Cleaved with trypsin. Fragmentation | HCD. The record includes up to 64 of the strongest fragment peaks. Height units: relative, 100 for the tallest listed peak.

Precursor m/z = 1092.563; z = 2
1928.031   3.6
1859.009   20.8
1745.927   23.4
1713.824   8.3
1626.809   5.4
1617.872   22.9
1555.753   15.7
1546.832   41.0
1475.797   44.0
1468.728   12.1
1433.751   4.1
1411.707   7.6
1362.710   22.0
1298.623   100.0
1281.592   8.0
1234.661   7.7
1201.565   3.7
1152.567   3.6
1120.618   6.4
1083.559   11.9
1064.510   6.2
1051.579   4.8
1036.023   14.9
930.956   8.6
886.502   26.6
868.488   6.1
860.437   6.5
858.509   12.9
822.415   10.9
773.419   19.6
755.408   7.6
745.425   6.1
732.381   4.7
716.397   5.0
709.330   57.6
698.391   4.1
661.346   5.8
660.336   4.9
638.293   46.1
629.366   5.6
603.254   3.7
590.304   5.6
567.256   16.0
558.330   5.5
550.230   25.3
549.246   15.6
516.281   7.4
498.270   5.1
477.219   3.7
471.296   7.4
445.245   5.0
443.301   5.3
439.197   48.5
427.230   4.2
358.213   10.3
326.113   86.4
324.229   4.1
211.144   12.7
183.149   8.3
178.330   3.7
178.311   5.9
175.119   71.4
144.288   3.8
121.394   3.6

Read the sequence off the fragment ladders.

The precursor is at m/z 1092.563, its charge is 2+, and its neutral mass is 2183.111 Da.

From a start of water plus a proton (19.018), the y ions read from the C-terminal end:
y1 175.119: +156.101 = R
y2 326.113: +150.994 = C(+47.98)
y3 439.197: +113.084 = L/I
y4 567.256: +128.059 = Q
y5 638.293: +71.037 = A
y6 709.330: +71.037 = A
y7 822.415: +113.085 = L/I
y9 1064.510: +242.095 = a gap consistent with N + Q
y10 1201.565: +137.055 = H
y11 1298.623: +97.058 = P
y12 1411.707: +113.084 = L/I
y13 1468.728: +57.021 = G
y14 1555.753: +87.025 = S
y15 1626.809: +71.056 = A
y16 1713.824: +87.015 = S
From the last y ion up to MH+: 470.29 = an unresolved gap

We read the b series from the N-terminus, starting from a proton (1.007):
b2 211.144: +210.137 = a gap consistent with L/I + P
b3 324.229: +113.085 = L/I
b4 471.296: +147.067 = F
b5 558.330: +87.034 = S
b6 629.366: +71.036 = A
b7 716.397: +87.031 = S
b8 773.419: +57.022 = G
b9 886.502: +113.083 = L/I
b11 1120.618: +234.116 = a gap consistent with A + Y, or F + S, or H + P
b12 1234.661: +114.043 = N
b13 1362.710: +128.049 = Q
b14 1475.797: +113.087 = L/I
b15 1546.832: +71.035 = A
b16 1617.872: +71.040 = A
b17 1745.927: +128.055 = Q
b18 1859.009: +113.082 = L/I
Delta mass, final b ion to full peptide (MH+ minus water): 307.10 = an unresolved gap

These singly charged ions give only part of the sequence: <210.137>LFSASGLPHNQLAAQLC(triox)R. Read L as L or I.

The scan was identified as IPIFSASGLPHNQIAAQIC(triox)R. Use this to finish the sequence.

210.137 Da is IP, whose residues add up to 210.137.
Its calculated mass is 2183.116 Da, and the precursor gives 2183.111.

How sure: probable
Matched peaks: y1 = 175.119 | a2 = 183.149 | b2 = 211.144 | b3 = 324.229 | y2 = 326.113 | int PIF = 358.213 | int NQIA = 427.230 | y3 = 439.197 | a4 = 443.301 | int PIFS = 445.245 | b4 = 471.296 | int PHNQ = 477.219 | int PIFSA = 516.281 | y4-H2O = 549.246 | y4-NH3 = 550.230 | b5 = 558.330 | y4 = 567.256 | int PHNQI = 590.304 | b6 = 629.366 | y5 = 638.293 | b7-H2O = 698.391 | y6 = 709.330 | b7 = 716.397 | a8 = 745.425 | b8-H2O = 755.408 | b8 = 773.419 | y7 = 822.415 | a9 = 858.509 | b9-H2O = 868.488 | b9 = 886.502 | y17++ = 930.956 | y19++ = 1036.023 | y9 = 1064.510 | prec-H2O++ = 1083.559 | b11 = 1120.618 | y10 = 1201.565 | b12 = 1234.661 | y11-NH3 = 1281.592 | y11 = 1298.623 | b13 = 1362.710 | y12 = 1411.707 | y13 = 1468.728 | b14 = 1475.797 | b15 = 1546.832 | y14 = 1555.753 | b16 = 1617.872 | y15 = 1626.809 | y16 = 1713.824 | b17 = 1745.927 | b18 = 1859.009